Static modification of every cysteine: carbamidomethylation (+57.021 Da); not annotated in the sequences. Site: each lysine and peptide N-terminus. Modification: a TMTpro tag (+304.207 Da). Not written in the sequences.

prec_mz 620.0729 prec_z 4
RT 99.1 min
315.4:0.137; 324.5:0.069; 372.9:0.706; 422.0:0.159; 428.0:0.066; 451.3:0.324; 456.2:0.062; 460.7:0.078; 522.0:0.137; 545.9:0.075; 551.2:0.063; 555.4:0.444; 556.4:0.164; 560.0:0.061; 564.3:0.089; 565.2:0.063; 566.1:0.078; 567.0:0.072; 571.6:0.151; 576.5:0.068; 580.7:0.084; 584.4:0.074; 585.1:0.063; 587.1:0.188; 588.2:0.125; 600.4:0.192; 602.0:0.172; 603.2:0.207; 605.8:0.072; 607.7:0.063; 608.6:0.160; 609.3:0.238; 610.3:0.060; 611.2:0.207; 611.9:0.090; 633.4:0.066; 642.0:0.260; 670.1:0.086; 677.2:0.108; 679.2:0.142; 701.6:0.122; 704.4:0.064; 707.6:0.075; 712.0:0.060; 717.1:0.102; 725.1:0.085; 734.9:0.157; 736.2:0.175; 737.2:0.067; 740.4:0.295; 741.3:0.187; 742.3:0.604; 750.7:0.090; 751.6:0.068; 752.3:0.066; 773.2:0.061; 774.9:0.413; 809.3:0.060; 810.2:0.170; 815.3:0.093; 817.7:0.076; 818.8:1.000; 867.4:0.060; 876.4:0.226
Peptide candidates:
#1 RVS[+79.9663]DSFFRPSVMEPILGR: moderate
#2 RVSDS[+79.9663]FFRPSVMEPILGR: very weak
#3 RVSDSFFRPS[+79.9663]VMEPILGR: very weak
Protein match: Perilipin-1 (Plin1, Q8CGN5)
Organism: Mus musculus
Fragment annotation, assuming the first: 315.4 b3-H3PO4 2+, 372.9 b4-H3PO4 2+, 422.0 b4 2+, 555.4 y5, 556.4 y5 13C, 701.6 y12 2+, 774.9 y13 2+, 815.3 y7, 818.8 y14 2+, 876.4 y15 2+

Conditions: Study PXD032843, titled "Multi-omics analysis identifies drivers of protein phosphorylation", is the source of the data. The sample analysed here came from Mus musculus. Recorded for this sample: strain: Collaborative Cross strains (mixed in multiplex); material: kidney; treatment: fasted 6 hours; extract: Fe-NTA phosphopeptide enrichment; multiplexed samples: male and female mice of 58 Collaborative Cross strains plus pooled reference. Cleaved with trypsin. For these spectra the fragmentation method was CID. MS2 resolution: low (0.5 m/z tolerance).